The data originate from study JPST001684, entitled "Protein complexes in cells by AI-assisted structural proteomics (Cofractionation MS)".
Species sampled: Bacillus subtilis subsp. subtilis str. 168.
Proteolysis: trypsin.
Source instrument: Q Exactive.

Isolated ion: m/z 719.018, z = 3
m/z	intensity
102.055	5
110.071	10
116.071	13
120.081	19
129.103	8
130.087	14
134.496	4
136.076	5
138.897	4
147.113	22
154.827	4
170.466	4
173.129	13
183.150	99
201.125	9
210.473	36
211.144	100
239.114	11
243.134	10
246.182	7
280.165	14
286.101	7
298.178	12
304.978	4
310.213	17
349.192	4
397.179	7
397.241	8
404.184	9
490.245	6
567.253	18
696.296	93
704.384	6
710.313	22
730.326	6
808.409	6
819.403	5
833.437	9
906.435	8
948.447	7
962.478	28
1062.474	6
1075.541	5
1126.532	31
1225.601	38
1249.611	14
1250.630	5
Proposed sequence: unknown